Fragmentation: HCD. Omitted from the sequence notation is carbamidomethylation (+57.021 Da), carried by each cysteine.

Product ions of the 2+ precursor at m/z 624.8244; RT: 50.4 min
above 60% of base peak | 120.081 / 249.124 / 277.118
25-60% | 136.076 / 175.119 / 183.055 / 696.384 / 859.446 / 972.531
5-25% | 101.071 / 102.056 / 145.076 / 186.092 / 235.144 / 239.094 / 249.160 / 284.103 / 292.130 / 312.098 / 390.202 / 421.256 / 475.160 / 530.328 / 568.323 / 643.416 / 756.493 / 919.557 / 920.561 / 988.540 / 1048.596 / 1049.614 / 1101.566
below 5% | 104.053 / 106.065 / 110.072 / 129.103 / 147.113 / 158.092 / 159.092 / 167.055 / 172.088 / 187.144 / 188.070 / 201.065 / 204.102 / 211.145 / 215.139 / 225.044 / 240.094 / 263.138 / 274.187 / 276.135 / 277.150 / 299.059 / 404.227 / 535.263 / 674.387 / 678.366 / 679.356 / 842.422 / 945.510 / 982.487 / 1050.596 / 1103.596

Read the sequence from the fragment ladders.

Neutral mass 1247.634 Da (precursor m/z 624.8244, 2+).

In the y series, reading runs from the C-terminus and begins at water plus a proton (19.018):
y1 175.119: +156.101 = R
y2 274.187: +99.068 = V
y3 421.256: +147.069 = F
y4 568.323: +147.067 = F
y5 696.384: +128.061 = Q
y6 859.446: +163.062 = Y
y7 972.531: +113.085 = L/I
y8 1101.566: +129.035 = E
Intact peptide (MH+) less the final y ion: 147.08 = F

b series, N-terminal end first, starting from the mass of a proton (1.007):
b2 277.118: +276.111 = possibly E + F
b3 390.202: +113.084 = L/I

The peptide comes out as FELYQFFVR, calculated mass 1247.634 Da. Caveat: nothing in these steps tells L from I.

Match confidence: 99%
Matched peaks: immonium Q (101.071), immonium E (102.056), immonium F (120.081), immonium Y (136.076), y1-NH3+ (158.092), y1+ (175.119), a2+ (249.124), y2+ (274.187), int. QF (276.135), b2+ (277.118), int. YQ (292.130), b3+ (390.202), y3-NH3+ (404.227), y3+ (421.256), y4+ (568.323), y5-NH3+ (679.356), y5+ (696.384), y6-NH3+ (842.422), y6+ (859.446), y7+ (972.531), y8+ (1101.566)